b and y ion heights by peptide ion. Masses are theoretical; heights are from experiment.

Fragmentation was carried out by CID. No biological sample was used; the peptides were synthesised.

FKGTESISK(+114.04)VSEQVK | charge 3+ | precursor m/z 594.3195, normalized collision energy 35
- 187.624 : 1 y3^2
- 246.181 : 9 y2
- 276.171 : 19 b2
- 295.661 : 2 y5^2
- 325.661 : 2 b6^2
- 333.192 : 3 b3
- 345.195 : 21 y6^2
- 374.240 : 15 y3
- 382.203 : 2 b7^2
- 425.719 : 4 b8^2
- 434.240 : 3 b4
- 466.264 : 27 y7^2
- 503.282 : 22 y4
- 509.780 : 69 y8^2
- 546.788 : 37 b9^2
- 563.282 : 13 b5
- 566.322 : 16 y9^2
- 590.314 : 2 y5
- 609.838 : 12 y10^2
- 639.838 : 12 b11^2
- 650.314 : 9 b6
- 674.359 : 5 y11^2
- 689.383 : 100 y6
- 704.359 : 11 b12^2
- 724.883 : 8 y12^2
- 753.394 : 98 y13^2
- 763.398 : 48 b7
- 768.389 : 44 b13^2
- 817.923 : 45 b14^2
- 850.430 : 16 b8
- 931.521 : 11 y7
- 1018.553 : 15 y8
- 1092.568 : 3 b9
- 1191.637 : 2 b10

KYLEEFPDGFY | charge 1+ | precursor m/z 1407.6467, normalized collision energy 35
- 534.292 : 6 b4
- 598.251 : 15 y5
- 663.335 : 13 b5
- 745.319 : 23 y6
- 810.403 : 75 b6
- 874.362 : 3 y7
- 907.456 : 5 b7
- 1003.404 : 2 y8
- 1022.483 : 79 b8
- 1079.504 : 15 b9
- 1116.488 : 4 y9
- 1226.573 : 100 b10
- 1279.552 : 4 y10

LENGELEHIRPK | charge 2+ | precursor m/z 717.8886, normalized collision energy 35
- 244.166 : 14 y2
- 400.267 : 43 y3
- 513.351 : 29 y4
- 539.804 : 29 y9^2
- 543.241 : 14 b5
- 596.309 : 93 b10^2
- 644.836 : 29 b11^2
- 650.410 : 100 y5
- 656.325 : 7 b6
- 661.347 : 29 y11^2
- 779.452 : 36 y6
- 892.536 : 36 y7
- 922.427 : 21 b8
- 1035.510 : 43 b9
- 1078.600 : 7 y9
- 1191.612 : 43 b10
- 1192.643 : 21 y10

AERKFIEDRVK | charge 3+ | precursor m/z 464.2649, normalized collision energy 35
- 147.113 : 1 y1
- 201.087 : 3 b2
- 201.645 : 3 y3^2
- 243.145 : 3 b4^2
- 259.158 : 13 y4^2
- 316.679 : 32 b5^2
- 323.680 : 4 y5^2
- 357.188 : 9 b3
- 373.221 : 32 b6^2
- 380.222 : 13 y6^2
- 402.282 : 17 y3
- 437.743 : 12 b7^2
- 453.756 : 10 y7^2
- 485.283 : 23 b4
- 495.256 : 16 b8^2
- 517.309 : 33 y4
- 517.803 : 25 y8^2
- 573.307 : 12 b9^2
- 595.854 : 9 y9^2
- 622.841 : 23 b10^2
- 632.352 : 100 b5
- 646.352 : 58 y5
- 660.375 : 6 y10^2
- 745.436 : 3 b6
- 759.436 : 12 y6
- 874.478 : 4 b7
- 989.505 : 3 b8

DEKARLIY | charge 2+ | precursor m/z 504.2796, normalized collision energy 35
- 182.081 : 33 y1
- 245.077 : 19 b2
- 295.165 : 7 y2
- 300.659 : 2 b5^2
- 357.201 : 16 b6^2
- 382.245 : 63 y6^2
- 408.249 : 2 y3
- 413.743 : 77 b7^2
- 444.209 : 7 b4
- 446.766 : 100 y7^2
- 564.350 : 11 y4
- 600.310 : 8 b5
- 635.388 : 40 y5
- 713.394 : 10 b6
- 763.482 : 16 y6
- 826.478 : 26 b7

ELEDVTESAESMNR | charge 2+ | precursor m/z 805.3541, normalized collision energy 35
- 243.134 : 2 b2
- 289.162 : 8 y2
- 372.177 : 3 b3
- 397.677 : 2 y7^2
- 420.202 : 10 y3
- 487.203 : 5 b4
- 507.234 : 37 y4
- 512.722 : 4 y9^2
- 586.272 : 19 b5
- 619.770 : 2 y11^2
- 636.277 : 48 y5
- 684.291 : 11 y12^2
- 687.320 : 12 b6
- 707.314 : 39 y6
- 740.833 : 2 y13^2
- 794.346 : 44 y7
- 816.362 : 8 b7
- 903.394 : 12 b8
- 923.389 : 38 y8
- 974.431 : 20 b9
- 1024.436 : 100 y9
- 1103.474 : 20 b10
- 1123.505 : 12 y10
- 1190.506 : 7 b11
- 1238.532 : 14 y11
- 1321.546 : 8 b12
- 1367.574 : 4 y12
- 1435.589 : 4 b13

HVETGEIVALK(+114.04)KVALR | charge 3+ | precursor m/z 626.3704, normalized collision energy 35
- 237.135 : 26 b2
- 288.203 : 7 y2
- 293.705 : 1 y5^2
- 327.148 : 1 b6^2
- 359.240 : 21 y3
- 366.177 : 3 b3
- 383.690 : 5 b7^2
- 414.774 : 13 y6^2
- 433.224 : 10 b8^2
- 458.309 : 30 y4
- 467.225 : 2 b4
- 468.743 : 5 b9^2
- 471.316 : 15 y7^2
- 506.835 : 29 y8^2
- 524.246 : 5 b5
- 525.285 : 3 b10^2
- 556.369 : 13 y9^2
- 586.404 : 36 y5
- 612.911 : 11 y10^2
- 646.354 : 3 b11^2
- 653.289 : 17 b6
- 677.432 : 3 y11^2
- 705.943 : 15 y12^2
- 710.401 : 3 b12^2
- 756.467 : 29 y13^2
- 759.936 : 16 b13^2
- 766.373 : 30 b7
- 795.454 : 8 b14^2
- 820.988 : 100 y14^2
- 828.541 : 19 y6
- 851.996 : 15 b15^2
- 865.441 : 16 b8
- 870.523 : 44 y15^2
- 936.479 : 13 b9
- 941.625 : 14 y7
- 1012.663 : 25 y8
- 1049.563 : 8 b10
- 1111.731 : 7 y9
- 1224.815 : 2 y10
- 1291.700 : 2 b11
- 1353.858 : 1 y11

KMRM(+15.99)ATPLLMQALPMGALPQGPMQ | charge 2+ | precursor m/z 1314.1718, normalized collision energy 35
- 375.170 : 2 y3
- 432.191 : 11 y4
- 657.302 : 100 y6
- 694.864 : 4 b12^2
- 751.406 : 7 b13^2
- 770.387 : 13 y7
- 841.424 : 2 y8
- 865.453 : 2 b15^2
- 929.482 : 17 b17^2
- 986.024 : 15 b18^2
- 1029.486 : 2 y10
- 1098.580 : 13 b20^2
- 1126.538 : 61 y11
- 1189.625 : 4 b10
- 1239.622 : 11 y12
- 1241.137 : 11 b23^2
- 1250.124 : 7 y23^2
- 1388.721 : 9 b12
- 1438.718 : 35 y14
- 1501.805 : 46 b13
- 1569.759 : 13 y15
- 1729.898 : 4 b15
- 1795.927 : 7 y17
- 1857.957 : 4 b17
- 1892.979 : 2 y18
- 1971.041 : 24 b18

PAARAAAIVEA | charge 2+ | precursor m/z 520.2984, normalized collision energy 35
- 169.097 : 2 b2
- 219.098 : 5 y2
- 318.166 : 9 y3
- 361.719 : 12 b8^2
- 396.235 : 2 b4
- 411.253 : 23 b9^2
- 431.250 : 3 y4
- 467.272 : 3 b5
- 471.772 : 3 y10^2
- 475.775 : 100 b10^2
- 502.287 : 24 y5
- 538.310 : 4 b6
- 609.347 : 6 b7
- 722.431 : 30 b8
- 821.499 : 37 b9

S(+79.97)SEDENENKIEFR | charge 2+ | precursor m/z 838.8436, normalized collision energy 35
- 322.187 : 85 y2
- 384.080 : 3 b3
- 403.730 : 2 y6^2
- 451.230 : 63 y3
- 499.107 : 1 b4
- 525.272 : 13 y8^2
- 564.314 : 55 y4
- 589.794 : 99 y9^2
- 613.732 : 1 b10^2
- 628.150 : 2 b5
- 647.307 : 100 y10^2
- 692.409 : 18 y5
- 711.828 : 34 y11^2
- 742.193 : 1 b6
- 751.788 : 1 b12^2
- 755.344 : 87 y12^2
- 806.452 : 40 y6
- 871.235 : 3 b7
- 935.495 : 15 y7
- 1049.537 : 34 y8
- 1113.373 : 4 b9
- 1178.580 : 14 y9
- 1226.457 : 7 b10
- 1293.607 : 9 y10
- 1355.500 : 18 b11
- 1502.568 : 4 b12

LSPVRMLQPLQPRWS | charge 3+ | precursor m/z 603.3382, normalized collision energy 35
- 201.123 : 4 b2
- 399.239 : 2 b7^2
- 442.243 : 24 y7^2
- 463.268 : 12 b8^2
- 506.272 : 4 y8^2
- 511.794 : 6 b9^2
- 545.283 : 22 y4
- 568.336 : 10 b10^2
- 632.366 : 8 b11^2
- 673.342 : 14 y5
- 706.385 : 2 y11^2
- 797.470 : 4 b7
- 804.446 : 100 y13^2
- 847.962 : 6 y14^2
- 883.478 : 24 y7
- 925.529 : 12 b8

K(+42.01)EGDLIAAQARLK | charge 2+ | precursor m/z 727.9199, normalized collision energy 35
- 260.197 : 2 y2
- 300.155 : 10 b2
- 357.177 : 5 b3
- 416.298 : 7 y3
- 472.204 : 27 b4
- 487.335 : 21 y4
- 492.322 : 4 y9^2
- 578.346 : 30 y11^2
- 585.288 : 12 b5
- 598.325 : 15 b11^2
- 615.394 : 29 y5
- 642.867 : 5 y12^2
- 654.867 : 8 b12^2
- 686.431 : 46 y6
- 698.372 : 15 b6
- 757.468 : 100 y7
- 769.409 : 8 b7
- 840.446 : 6 b8
- 870.552 : 48 y8
- 968.505 : 5 b9
- 983.636 : 50 y9
- 1039.542 : 3 b10
- 1098.663 : 6 y10
- 1155.684 : 33 y11
- 1195.643 : 10 b11
- 1284.727 : 3 y12
- 1308.727 : 9 b12

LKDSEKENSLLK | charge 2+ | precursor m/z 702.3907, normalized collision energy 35
- 242.186 : 17 b2
- 260.197 : 12 y2
- 357.213 : 17 b3
- 373.281 : 4 y3
- 416.250 : 7 y7^2
- 444.245 : 5 b4
- 460.313 : 13 y4
- 472.738 : 2 b8^2
- 480.772 : 2 y8^2
- 516.254 : 3 b9^2
- 524.288 : 12 y9^2
- 572.796 : 19 b10^2
- 573.288 : 38 b5
- 574.356 : 26 y5
- 581.801 : 79 y10^2
- 629.338 : 33 b11^2
- 645.849 : 65 y11^2
- 830.425 : 10 b7
- 831.493 : 54 y7
- 944.468 : 10 b8
- 960.536 : 15 y8
- 1031.500 : 8 b9
- 1047.568 : 58 y9
- 1144.584 : 42 b10
- 1162.595 : 100 y10
- 1257.668 : 47 b11